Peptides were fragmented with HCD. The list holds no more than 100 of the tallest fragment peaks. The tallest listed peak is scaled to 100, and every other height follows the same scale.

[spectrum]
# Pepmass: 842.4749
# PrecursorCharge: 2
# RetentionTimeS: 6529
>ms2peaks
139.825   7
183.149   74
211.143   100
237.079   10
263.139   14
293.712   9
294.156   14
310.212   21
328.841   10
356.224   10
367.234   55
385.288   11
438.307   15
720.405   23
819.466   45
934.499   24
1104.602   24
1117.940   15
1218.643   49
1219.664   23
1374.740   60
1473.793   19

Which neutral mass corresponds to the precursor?
Mass (neutral) 1682.935 Da, computed as (m/z − 1.00728) × 2.

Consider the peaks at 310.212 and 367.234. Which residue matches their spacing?
The residue mass of glycine (G) is 57.021, which matches the gap of 57.022.

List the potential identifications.
PLVGVNGLDVTSLRPF
ID confidence: 99%
Alternative assignments: none found

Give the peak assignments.
183.149 -> a2 | 211.143 -> b2 | 263.139 -> y2 | 310.212 -> b3 | 367.234 -> b4 | 720.405 -> y6 | 819.466 -> y7 | 934.499 -> y8 | 1104.602 -> y10 | 1218.643 -> y11 | 1374.740 -> y13 | 1473.793 -> y14